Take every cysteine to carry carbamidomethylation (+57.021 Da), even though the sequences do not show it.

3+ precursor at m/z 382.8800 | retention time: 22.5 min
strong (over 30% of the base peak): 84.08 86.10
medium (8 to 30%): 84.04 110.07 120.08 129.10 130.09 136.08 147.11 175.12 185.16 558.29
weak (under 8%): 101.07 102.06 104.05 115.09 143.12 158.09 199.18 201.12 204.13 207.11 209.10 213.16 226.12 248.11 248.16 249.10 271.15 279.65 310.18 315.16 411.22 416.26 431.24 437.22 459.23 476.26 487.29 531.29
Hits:
- QHPILPQEGK (probable)
Modified residues: none
Calculated monoisotopic mass: 1145.6193 Da
Error: -1.0 ppm
Share of listed intensity explained: 66%
From protein: Methionine--tRNA ligase, cytoplasmic (MARS1, A0A671Y775)
Protein's organism: Sparus aurata
Stretches of unproven order: Q1-I4, P6-E8
Matched peaks: imm(L/I) at 86.10; imm(K-NH3) at 84.08; y1-H2O at 129.10; imm(H) at 110.07; y1 at 147.11; imm(E-H2O) at 84.04; y5 at 558.29; y1-NH3 at 130.09; imm(E) at 102.06; b2-NH3 at 249.10; a1 at 101.07; int(PQ) at 226.12; y3-H2O at 315.16; y2 at 204.13; b4-NH3 at 459.23; y5^2 at 279.65; b4 at 476.26; b2-H2O at 248.11

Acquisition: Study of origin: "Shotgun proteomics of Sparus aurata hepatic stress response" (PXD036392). Material from Sparus aurata was analysed. Experimental condition: material: liver; trial: overcrowding; time: 54 days. The enzyme used for digestion was trypsin. The instrument used was Q Exactive.